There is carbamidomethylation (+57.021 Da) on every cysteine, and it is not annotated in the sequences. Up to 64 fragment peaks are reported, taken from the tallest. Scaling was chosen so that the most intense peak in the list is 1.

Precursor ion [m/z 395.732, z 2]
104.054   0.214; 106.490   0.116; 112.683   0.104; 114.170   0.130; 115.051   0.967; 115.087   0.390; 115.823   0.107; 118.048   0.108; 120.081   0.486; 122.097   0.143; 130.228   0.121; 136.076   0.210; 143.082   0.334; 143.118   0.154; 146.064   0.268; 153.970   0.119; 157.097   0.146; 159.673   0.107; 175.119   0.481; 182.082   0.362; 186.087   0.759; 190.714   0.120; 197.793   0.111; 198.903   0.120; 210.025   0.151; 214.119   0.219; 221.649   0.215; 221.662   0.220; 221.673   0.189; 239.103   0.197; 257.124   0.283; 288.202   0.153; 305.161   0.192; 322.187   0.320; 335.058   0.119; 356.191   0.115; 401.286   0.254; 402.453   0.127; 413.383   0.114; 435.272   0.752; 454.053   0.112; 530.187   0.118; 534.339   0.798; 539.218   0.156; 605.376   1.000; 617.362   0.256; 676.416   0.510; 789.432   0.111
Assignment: [Carbamyl]-AAAFVLR - 80%; [Carbamyl]-AAAVFLR - 5%
Two adjacent residues could be the other way round.
Precursor neutral mass: 789.449 Da
Fragment assignments (top candidate): 115.051: b1, 115.087: internal AA-CO, 120.081: imm. F, 143.082: internal AA, 175.119: y1, 186.087: b2, 257.124: b3, 288.202: y2, 534.339: y4, 605.376: y5, 676.416: y6

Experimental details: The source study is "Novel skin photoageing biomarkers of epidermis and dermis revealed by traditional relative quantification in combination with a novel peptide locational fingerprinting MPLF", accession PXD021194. Taxonomy: Homo sapiens. Recorded for this sample: material: skin epidermis. Protease for the digest: trypsin. Fragment spectra were generated by HCD and measured on Q Exactive.